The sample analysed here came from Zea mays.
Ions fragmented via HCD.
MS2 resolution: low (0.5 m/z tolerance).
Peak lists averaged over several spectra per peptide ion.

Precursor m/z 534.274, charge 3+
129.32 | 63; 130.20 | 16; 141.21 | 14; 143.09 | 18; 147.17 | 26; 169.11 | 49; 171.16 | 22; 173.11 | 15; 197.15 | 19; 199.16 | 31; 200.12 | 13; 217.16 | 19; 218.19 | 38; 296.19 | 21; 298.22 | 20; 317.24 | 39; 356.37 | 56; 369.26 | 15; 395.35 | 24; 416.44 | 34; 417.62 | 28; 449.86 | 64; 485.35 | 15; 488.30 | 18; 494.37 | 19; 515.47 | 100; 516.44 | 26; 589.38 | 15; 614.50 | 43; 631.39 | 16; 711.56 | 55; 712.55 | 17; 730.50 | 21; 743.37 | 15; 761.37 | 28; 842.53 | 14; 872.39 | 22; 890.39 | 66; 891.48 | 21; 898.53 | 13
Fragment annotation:
| m/z | ion |
|---|---|
| 147.17 | y1 |
| 173.11 | b2 |
| 218.19 | y2 |
| 317.24 | y3 |
| 356.37 | y7 2+ |
| 416.44 | y4 |
| 485.35 | b9-H2O 2+ |
| 494.37 | b9 2+ |
| 515.47 | y5 |
| 516.44 | y5 13C |
| 614.50 | y6 |
| 711.56 | y7 |
| 712.55 | y7 13C |
| 743.37 | b7-H2O |
| 761.37 | b7 |
| 872.39 | b8-H2O |
| 890.39 | b8 |
| 891.48 | b8 13C |
Peptide call: GDTEKDDEPVVVVAK - very strong, 99%
Molecular formula: C68H113N17O27
Monoisotopic mass: 1599.7992 Da
Explained intensity: 54%
Order not fixed by the main ion series: G1-D2, T3-D7